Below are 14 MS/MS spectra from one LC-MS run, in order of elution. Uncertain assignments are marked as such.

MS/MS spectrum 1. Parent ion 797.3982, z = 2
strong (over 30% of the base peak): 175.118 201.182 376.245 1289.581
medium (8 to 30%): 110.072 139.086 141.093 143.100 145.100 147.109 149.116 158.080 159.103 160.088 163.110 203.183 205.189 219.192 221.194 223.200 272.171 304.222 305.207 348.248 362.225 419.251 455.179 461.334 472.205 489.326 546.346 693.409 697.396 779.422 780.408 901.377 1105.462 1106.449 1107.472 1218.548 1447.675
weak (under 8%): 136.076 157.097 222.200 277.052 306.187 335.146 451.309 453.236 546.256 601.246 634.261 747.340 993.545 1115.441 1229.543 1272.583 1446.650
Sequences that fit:
  [iTRAQ8plex]-AIGFYHEHC[Carbamidomethyl]R | almost certain, 99%
Modifications: an iTRAQ 8-plex tag on the N-terminus and carbamidomethylation on C9; Elemental formula: C64[13C]7H104N21[15N]O18S; Precursor error: -0.4 ppm; Backbone bonds with an ion: 8 of 9; Residues whose order the peaks leave open: Y5-H6
Matched peaks: b1 = 376.245, y1 = 175.118, y9 = 1218.548, y8 = 1105.462, immonium H = 110.072, y3 = 472.205, b2 = 489.326, y3-NH3 = 455.179, b4 = 693.409, a1 = 348.248, y6 = 901.377, b3 = 546.346, a2 = 461.334, y2 = 335.146, b6 = 993.545, y4 = 601.246, immonium Y = 136.076

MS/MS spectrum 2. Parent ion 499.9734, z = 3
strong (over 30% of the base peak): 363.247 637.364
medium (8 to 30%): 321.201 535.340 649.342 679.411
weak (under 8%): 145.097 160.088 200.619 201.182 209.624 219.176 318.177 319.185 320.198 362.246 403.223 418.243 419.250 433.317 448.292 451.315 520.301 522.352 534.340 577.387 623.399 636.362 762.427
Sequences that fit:
  [iTRAQ8plex]-NTEIITAK[iTRAQ8plex] | highly likely, 90%
Modifications: an iTRAQ 8-plex tag on the N-terminus and an iTRAQ 8-plex tag on K8; Elemental formula: C52[13C]14H116N16[15N]2O20; Precursor error: -2.7 ppm; Backbone bonds with an ion: 7 of 7; Source protein: Adenylyl cyclase-associated protein (C7M84_004819, A0A3R7PMB6); Protein's organism: Penaeus vannamei; Residues whose order the peaks leave open: none
Matched peaks: b3 = 649.342, b1 = 419.250, y1 = 451.315, b4 = 762.427, y3 = 623.399, y2 = 522.352, b2 = 520.301

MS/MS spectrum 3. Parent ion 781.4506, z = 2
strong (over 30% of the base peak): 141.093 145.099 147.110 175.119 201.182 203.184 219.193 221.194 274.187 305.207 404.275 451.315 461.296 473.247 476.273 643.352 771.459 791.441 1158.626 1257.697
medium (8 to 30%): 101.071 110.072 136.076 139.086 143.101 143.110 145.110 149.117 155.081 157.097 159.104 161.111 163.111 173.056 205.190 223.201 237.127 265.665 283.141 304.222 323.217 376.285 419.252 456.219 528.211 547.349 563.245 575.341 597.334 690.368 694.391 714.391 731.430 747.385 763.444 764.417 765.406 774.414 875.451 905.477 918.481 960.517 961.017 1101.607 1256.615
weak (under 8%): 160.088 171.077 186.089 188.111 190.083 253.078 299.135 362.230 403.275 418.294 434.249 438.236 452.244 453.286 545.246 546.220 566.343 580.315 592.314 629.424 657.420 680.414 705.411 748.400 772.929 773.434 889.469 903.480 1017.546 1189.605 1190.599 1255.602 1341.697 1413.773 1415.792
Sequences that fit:
  [iTRAQ8plex]-VGPVNPPPPEVR | almost certain, 99%
Modifications: an iTRAQ 8-plex tag on the N-terminus; Elemental formula: C64[13C]7H116N19[15N]O19; Precursor error: -4.1 ppm; Backbone bonds with an ion: 8 of 11; Source protein: C-type lectin domain-containing protein (C7M84_018271, A0A3R7LTA9); Protein's organism: Penaeus vannamei; Residues whose order the peaks leave open: P3-V4, P8-E10
Matched peaks: b1 = 404.275, y11 = 1158.626, y7 = 791.441, y1 = 175.119, y2 = 274.187, b2 = 461.296, b5 = 771.459, y10 = 1101.607, a1 = 376.285, y6 = 694.391, y8 = 905.477, y7-NH3 = 774.414, y5 = 597.334, b4 = 657.420, y7-H2O = 773.434, y5-NH3 = 580.315, precursor-NH3²⁺ = 772.929, a4 = 629.424

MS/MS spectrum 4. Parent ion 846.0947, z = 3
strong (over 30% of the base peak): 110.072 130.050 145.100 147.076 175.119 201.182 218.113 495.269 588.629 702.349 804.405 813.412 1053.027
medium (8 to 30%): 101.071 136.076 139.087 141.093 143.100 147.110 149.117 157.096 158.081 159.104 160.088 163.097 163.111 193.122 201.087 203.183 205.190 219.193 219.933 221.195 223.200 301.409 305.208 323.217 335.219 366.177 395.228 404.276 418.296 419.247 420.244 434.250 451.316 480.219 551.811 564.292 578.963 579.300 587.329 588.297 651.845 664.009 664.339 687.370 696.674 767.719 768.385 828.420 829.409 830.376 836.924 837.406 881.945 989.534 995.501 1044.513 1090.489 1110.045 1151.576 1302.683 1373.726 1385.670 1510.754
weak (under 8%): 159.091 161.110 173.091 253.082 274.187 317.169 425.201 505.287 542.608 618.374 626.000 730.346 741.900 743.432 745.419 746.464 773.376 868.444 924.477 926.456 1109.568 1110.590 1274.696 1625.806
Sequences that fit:
  [iTRAQ8plex]-RQAEAELAEAHDHINDITAQ | almost certain, 99%
Modifications: an iTRAQ 8-plex tag on the N-terminus; Elemental formula: C99[13C]7H170N33[15N]O38; Precursor error: +0.1 ppm; Backbone bonds with an ion: 13 of 19; Source protein: Paramyosin (C7M84_008709, A0A3R7M4R5); Protein's organism: Penaeus vannamei; Residues whose order the peaks leave open: R1-E4, A5-E6, H11-D12, I14-N15
Matched peaks: y1 = 147.076, immonium H = 110.072, b12-H2O²⁺ = 804.405, y1-NH3 = 130.050, b12²⁺ = 813.412, b6²⁺ = 495.269, y2 = 218.113, b16²⁺ = 1053.027, b13²⁺ = 881.945, y15-NH3²⁺ = 830.376, b7²⁺ = 551.811, y2-NH3 = 201.087, b9²⁺ = 651.845, b8²⁺ = 587.329, b18-NH3²⁺ = 1151.576, int(DHIN) = 480.219, b16-NH3²⁺ = 1044.513, b6 = 989.534, b9 = 1302.683, immonium Q = 101.071, b10²⁺ = 687.370, b4²⁺ = 395.228, b15²⁺ = 995.501, b10 = 1373.726, int(DHI) = 366.177, b17²⁺ = 1109.568, a9 = 1274.696, b12 = 1625.806

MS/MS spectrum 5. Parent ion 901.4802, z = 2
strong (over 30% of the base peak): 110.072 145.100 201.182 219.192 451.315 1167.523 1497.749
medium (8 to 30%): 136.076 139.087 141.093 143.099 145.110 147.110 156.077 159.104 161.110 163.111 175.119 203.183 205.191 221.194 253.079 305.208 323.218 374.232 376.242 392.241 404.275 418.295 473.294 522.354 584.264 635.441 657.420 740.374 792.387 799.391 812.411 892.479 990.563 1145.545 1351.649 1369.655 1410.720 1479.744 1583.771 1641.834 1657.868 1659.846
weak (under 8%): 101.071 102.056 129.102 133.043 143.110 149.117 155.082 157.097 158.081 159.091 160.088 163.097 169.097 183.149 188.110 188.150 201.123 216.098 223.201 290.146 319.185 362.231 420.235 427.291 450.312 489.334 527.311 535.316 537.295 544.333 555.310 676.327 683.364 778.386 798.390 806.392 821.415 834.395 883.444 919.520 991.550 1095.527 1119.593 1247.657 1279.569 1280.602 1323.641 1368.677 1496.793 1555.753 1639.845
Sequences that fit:
  [iTRAQ8plex]-SYQEAFDIAK[iTRAQ8plex] with a sodium ion in place of a proton (+21.982 Da) (unlocalised) | highly likely, 90%
Source protein: 14-3-3 protein zeta (C7M84_000361, A0A423TWV0); Protein's organism: Penaeus vannamei
Matched peaks: y1 = 451.315, b7 = 1167.523, b1 = 392.241, immonium Y = 136.076, y3 = 635.441, precursor-H2O²⁺ = 892.479, y9 = 1410.720, y6 = 990.563, b9 = 1351.649, b4 = 812.411, y2 = 522.354, b3 = 683.364, y7 = 1119.593, b2 = 555.310, b5 = 883.444, a2 = 527.311, y8 = 1247.657, a9 = 1323.641, b8 = 1280.602, b2-H2O = 537.295, immonium Q = 101.071, y5 = 919.520, immonium E = 102.056

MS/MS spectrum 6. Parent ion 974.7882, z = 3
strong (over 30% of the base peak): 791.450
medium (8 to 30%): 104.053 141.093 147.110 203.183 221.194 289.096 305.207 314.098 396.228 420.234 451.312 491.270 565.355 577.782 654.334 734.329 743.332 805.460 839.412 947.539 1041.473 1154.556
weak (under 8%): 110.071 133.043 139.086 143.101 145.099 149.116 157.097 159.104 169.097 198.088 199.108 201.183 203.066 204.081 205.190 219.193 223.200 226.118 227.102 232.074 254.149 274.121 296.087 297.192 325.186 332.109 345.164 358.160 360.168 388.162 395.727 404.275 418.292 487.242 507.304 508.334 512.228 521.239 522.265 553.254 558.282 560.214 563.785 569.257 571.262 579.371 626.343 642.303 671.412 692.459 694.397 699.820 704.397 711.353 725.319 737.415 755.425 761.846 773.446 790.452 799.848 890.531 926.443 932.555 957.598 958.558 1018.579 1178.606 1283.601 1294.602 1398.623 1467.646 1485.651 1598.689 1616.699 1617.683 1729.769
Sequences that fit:
  [iTRAQ8plex]-DAYGQN[Deamidated]DIDDSMIC[Carbamidomethyl]AGVPEGGK[iTRAQ8plex] as its M+1 isotope | more likely than not, 75%
Matched peaks: y5 = 791.450, y5²⁺ = 396.228, y3 = 565.355, y1 = 451.312, b3 = 654.334, int(C[Carbamidomethyl]AG) = 289.096, b5 = 839.412, b1 = 420.234, b2 = 491.270, y7 = 947.539, immonium M = 104.053, y4 = 694.397, y9 = 1178.606, y8 = 1018.579, b4 = 711.353, y2 = 508.334, immonium C(cam) = 133.043, int(C[Carbamidomethyl]AGV) = 388.162, a3 = 626.343, y5-H2O = 773.446, int(GVP) = 254.149, int(AGVP) = 325.186

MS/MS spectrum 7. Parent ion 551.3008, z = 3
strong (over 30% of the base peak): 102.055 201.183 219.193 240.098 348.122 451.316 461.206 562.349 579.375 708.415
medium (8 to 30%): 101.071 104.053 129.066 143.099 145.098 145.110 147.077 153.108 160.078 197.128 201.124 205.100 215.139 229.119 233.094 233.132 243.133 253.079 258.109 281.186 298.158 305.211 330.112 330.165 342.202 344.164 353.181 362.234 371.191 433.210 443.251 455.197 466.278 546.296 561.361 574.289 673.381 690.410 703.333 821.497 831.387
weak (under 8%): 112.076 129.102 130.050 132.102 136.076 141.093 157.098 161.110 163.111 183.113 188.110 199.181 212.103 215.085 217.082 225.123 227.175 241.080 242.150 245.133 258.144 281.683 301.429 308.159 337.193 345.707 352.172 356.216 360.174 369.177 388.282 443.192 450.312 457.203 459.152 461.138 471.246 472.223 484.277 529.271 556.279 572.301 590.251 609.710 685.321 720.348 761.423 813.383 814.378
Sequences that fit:
  MTDLLEQIEQK[iTRAQ8plex] | almost certain, 99%
Modifications: an iTRAQ 8-plex tag on K11; Elemental formula: C64[13C]7H122N17[15N]O24S; Precursor error: +0.0 ppm; Backbone bonds with an ion: 9 of 10; Source protein: Receptor expression-enhancing protein (C7M84_004899, A0A3R7PTC9); Protein's organism: Penaeus vannamei; Residues whose order the peaks leave open: M1-T2
Matched peaks: y1 = 451.316, y2-NH3 = 562.349, b3 = 348.122, y3 = 708.415, immonium E = 102.055, y2 = 579.375, b4 = 461.206, immonium Q = 101.071, y3-H2O = 690.410, immonium M = 104.053, b5 = 574.289, int(TDL) = 330.165, a4 = 433.210, int(LEQ) = 371.191, y2-H2O = 561.361, b2 = 233.094, tag ion = 305.211, int(TDLL) = 443.251, a2 = 205.100, y4 = 821.497, b6 = 703.333, b7 = 831.387, b3-H2O = 330.112, a5 = 546.296, int(DLL) = 342.202, int(LEQ-H2O) = 353.181, y5-H2O²⁺ = 466.278, b6-H2O = 685.321, int(DLLE) = 471.246, y3-H2O²⁺ = 345.707, b2-H2O = 215.085, int(LLE) = 356.216, b5-H2O = 556.279, b4-H2O = 443.192, int(LLEQ) = 484.277, b7-H2O = 813.383

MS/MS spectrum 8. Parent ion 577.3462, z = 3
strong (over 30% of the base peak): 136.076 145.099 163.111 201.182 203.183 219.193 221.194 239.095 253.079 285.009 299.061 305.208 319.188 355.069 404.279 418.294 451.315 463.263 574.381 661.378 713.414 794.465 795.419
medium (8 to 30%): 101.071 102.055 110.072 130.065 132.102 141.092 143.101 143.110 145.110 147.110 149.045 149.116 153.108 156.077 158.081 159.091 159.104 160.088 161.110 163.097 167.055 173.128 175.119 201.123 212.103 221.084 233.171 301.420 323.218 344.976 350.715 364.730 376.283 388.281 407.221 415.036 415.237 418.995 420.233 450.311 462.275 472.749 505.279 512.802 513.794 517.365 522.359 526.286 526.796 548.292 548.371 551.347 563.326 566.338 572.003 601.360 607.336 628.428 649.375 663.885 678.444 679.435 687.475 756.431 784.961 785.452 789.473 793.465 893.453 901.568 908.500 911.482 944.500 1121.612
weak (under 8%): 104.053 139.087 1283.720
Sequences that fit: not identified

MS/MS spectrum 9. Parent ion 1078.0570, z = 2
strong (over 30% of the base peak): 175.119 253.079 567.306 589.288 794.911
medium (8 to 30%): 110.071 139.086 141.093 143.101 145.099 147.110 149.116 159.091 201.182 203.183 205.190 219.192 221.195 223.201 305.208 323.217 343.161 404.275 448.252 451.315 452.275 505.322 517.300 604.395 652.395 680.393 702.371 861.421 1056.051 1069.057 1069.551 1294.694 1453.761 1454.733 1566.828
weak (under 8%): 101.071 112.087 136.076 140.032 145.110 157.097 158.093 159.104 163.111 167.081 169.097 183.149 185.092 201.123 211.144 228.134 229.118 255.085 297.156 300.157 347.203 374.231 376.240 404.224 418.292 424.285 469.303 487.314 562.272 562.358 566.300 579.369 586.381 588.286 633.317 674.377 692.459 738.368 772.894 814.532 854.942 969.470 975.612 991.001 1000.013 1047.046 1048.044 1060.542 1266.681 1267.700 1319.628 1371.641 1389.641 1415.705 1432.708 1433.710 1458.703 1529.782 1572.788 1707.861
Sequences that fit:
  [iTRAQ8plex]-FDLPPGVLEHFETATR plus a sodium ion in place of a proton (+21.982 Da), site not determined | about even, 40%
Matched peaks: b2 = 589.288, y1 = 175.119, y4 = 448.252, precursor-NH3²⁺ = 1069.551, y14 = 1566.828, immonium H = 110.071, y7 = 861.421, b1 = 452.275, precursor-H2O²⁺ = 1069.057, b3 = 702.371, b9 = 1294.694, immonium R-NH3 = 112.087, a3 = 674.377, b12 = 1707.861, a1 = 424.285, y1-NH3 = 158.093, y3 = 347.203, b15²⁺ = 991.001

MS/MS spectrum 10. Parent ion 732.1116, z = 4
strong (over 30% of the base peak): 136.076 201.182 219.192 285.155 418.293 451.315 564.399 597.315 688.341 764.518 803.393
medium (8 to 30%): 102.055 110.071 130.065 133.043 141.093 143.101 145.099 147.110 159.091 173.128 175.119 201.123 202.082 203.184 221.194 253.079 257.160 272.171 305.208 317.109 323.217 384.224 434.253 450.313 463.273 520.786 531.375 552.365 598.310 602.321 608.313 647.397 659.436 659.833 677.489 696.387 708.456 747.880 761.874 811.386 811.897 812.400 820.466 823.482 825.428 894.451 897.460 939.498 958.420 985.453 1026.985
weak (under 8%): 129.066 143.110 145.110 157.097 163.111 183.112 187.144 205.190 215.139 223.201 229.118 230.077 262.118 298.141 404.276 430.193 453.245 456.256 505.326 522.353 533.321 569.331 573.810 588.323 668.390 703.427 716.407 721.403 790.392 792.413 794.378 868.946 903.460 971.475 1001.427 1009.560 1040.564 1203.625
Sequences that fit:
  [iTRAQ8plex]-EYVEC[Carbamidomethyl]FGSNFLEHWN[Deamidated]GVTK[iTRAQ8plex] | almost certain, 99%
Modifications: an iTRAQ 8-plex tag on the N-terminus, carbamidomethylation on C5, deamidation on N15 and an iTRAQ 8-plex tag on K19; Elemental formula: C119[13C]14H193N31[15N]2O39S; Precursor error: -3.1 ppm; Backbone bonds with an ion: 13 of 18; Source protein: Probable enoyl-CoA hydratase, mitochondrial (C7M84_009435, A0A3R7MXR1); Protein's organism: Penaeus vannamei; Residues whose order the peaks leave open: S8-E12, G16-V17
Matched peaks: y1 = 451.315, b2 = 597.315, immonium Y = 136.076, immonium W = 159.091, b1 = 434.253, b3 = 696.387, immonium H = 110.071, b4 = 825.428, immonium C(cam) = 133.043, y5 = 823.482, y2 = 552.365, immonium E = 102.055, y13²⁺ = 897.460, y4 = 708.456, b5 = 985.453, y6 = 1009.560, y7²⁺ = 573.810, y12²⁺ = 868.946, a3 = 668.390, a2 = 569.331

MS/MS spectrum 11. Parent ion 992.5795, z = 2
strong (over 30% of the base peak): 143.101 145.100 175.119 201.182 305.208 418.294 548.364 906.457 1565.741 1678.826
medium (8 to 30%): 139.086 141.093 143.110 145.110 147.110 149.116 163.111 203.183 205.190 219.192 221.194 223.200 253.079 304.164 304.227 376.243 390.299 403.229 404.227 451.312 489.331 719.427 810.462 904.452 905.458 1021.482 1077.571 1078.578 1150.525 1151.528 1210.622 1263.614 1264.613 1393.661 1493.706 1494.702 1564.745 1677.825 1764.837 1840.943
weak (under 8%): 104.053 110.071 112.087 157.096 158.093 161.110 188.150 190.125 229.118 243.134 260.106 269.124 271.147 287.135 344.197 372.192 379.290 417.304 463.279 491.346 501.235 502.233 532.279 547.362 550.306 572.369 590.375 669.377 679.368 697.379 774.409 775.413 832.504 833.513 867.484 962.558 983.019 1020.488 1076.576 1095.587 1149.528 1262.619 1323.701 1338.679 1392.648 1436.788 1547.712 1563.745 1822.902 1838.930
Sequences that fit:
  [iTRAQ8plex]-ASSFLGLDDIIPK[iTRAQ8plex] | highly likely, 90%
Modifications: an iTRAQ 8-plex tag on the N-terminus and an iTRAQ 8-plex tag on K13; Elemental formula: C77[13C]14H150N20[15N]2O26; Precursor error: -2.9 ppm; Backbone bonds with an ion: 11 of 12; Source protein: MAM domain-containing protein (C7M84_015675, A0A423SPZ7); Protein's organism: Penaeus vannamei; Residues whose order the peaks leave open: L7-D8
Matched peaks: y2 = 548.364, tag ion = 305.208, b1 = 376.243, b9 = 1210.622, b8-H2O isotope = 1078.578, y1 = 451.312, b8-H2O = 1077.571, b5 = 810.462, b10 = 1323.701, b4 = 697.379, b6 = 867.484, b11 = 1436.788, b4-H2O = 679.368, b7-H2O = 962.558, b2 = 463.279, b3 = 550.306, b8 = 1095.587

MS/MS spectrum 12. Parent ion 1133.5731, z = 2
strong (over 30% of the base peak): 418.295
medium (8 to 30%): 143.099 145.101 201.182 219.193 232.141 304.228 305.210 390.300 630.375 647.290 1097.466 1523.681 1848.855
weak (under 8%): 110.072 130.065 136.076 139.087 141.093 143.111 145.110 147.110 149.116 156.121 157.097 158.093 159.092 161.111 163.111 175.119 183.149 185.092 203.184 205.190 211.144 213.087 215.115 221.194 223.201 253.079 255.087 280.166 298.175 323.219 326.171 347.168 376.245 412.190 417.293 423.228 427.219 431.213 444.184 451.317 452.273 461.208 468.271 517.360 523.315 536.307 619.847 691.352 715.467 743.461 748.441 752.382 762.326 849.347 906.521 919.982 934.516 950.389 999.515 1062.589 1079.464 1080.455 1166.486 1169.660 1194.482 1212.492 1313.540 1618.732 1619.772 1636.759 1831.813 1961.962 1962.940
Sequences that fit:
  [iTRAQ8plex]-LPDLPITN[Deamidated]FTSDWNDGR | almost certain, 99%
Modifications: an iTRAQ 8-plex tag on the N-terminus and deamidation on N8; Elemental formula: C94[13C]7H152N25[15N]O33; Precursor error: +4.2 ppm; Backbone bonds with an ion: 14 of 16; Source protein: Putative filamin-A isoform X3 (C7M84_021887, A0A423U897); Protein's organism: Penaeus vannamei; Residues whose order the peaks leave open: P2-D3, P5-I6
Matched peaks: b1 = 418.295, y9 = 1097.466, y2 = 232.141, y5 = 647.290, a1 = 390.300, b3 = 630.375, y16 = 1848.855, y13 = 1523.681, int(PD) = 213.087, b4 = 743.461, y10 = 1212.492, y14 = 1636.759, y1 = 175.119, int(PDL) = 326.171, y11 = 1313.540, immonium W = 159.092, int(LP-CO) = 183.149, int(PD-CO) = 185.092, y8 = 950.389, y4 = 461.208, int(LP) = 211.144, y3 = 347.168, y6 = 762.326, a4 = 715.467, b8 = 1169.660, y1-NH3 = 158.093, y10-H2O = 1194.482, int(PITN[Deamidated]) = 427.219, y7 = 849.347, y4-NH3 = 444.184, y2-NH3 = 215.115, y16-NH3 = 1831.813, y9-H2O = 1079.464, int(PDLPI) = 536.307, y14-H2O = 1618.732

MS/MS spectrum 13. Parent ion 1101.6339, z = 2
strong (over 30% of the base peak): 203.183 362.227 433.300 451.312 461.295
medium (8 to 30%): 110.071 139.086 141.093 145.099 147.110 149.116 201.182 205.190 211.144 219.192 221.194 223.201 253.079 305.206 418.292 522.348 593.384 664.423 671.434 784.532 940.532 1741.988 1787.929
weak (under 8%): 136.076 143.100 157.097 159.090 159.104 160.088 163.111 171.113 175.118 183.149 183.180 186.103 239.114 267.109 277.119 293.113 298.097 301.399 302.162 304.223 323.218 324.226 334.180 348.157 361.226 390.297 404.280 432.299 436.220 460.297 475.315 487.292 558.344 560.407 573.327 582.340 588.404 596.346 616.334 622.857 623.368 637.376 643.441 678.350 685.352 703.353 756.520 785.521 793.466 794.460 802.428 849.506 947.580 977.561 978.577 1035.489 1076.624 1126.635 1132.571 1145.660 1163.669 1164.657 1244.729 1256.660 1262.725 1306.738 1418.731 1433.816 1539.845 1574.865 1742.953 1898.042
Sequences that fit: no reliable match

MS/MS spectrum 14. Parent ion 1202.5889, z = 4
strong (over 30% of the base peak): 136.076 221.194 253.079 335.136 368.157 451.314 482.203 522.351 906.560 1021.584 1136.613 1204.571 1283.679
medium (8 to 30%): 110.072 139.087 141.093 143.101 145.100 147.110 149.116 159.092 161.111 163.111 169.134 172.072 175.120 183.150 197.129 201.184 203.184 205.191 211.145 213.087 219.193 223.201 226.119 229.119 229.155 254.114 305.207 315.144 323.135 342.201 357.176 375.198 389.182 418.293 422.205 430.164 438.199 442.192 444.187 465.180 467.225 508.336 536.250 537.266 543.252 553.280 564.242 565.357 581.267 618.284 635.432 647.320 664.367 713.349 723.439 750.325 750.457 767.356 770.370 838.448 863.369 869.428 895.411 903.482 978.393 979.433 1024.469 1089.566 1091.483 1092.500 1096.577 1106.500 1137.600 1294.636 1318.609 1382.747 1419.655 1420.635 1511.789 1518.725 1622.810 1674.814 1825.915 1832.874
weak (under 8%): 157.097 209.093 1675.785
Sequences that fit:
  [iTRAQ8plex]-GNEQGLQFDLVVAVTDGAADAALDGLHEN[Deamidated]TEFNHYGSHGK[iTRAQ8plex] as its M+1 isotope | less likely, 30%
  [iTRAQ8plex]-GNEQGLQFDLVVAVTDGAADAALDGLHEN[Deamidated]TEFN[Deamidated]HYGSHGK[iTRAQ8plex] | less likely, 25%
Matched peaks for the leading candidate: y1 = 451.314, immonium Y = 136.076, y2 = 508.336, b6 = 903.482, immonium H = 110.072, y7 = 1089.566

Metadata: The sample analysed here came from Penaeus vannamei. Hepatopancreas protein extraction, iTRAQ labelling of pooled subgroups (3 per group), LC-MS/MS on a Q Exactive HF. Experimental condition: material: hepatopancreas; treatment: white spot syndrome virus infection; time: 12 h post infection. Enzymatic digestion was performed using trypsin. These spectra were measured on Q Exactive HF.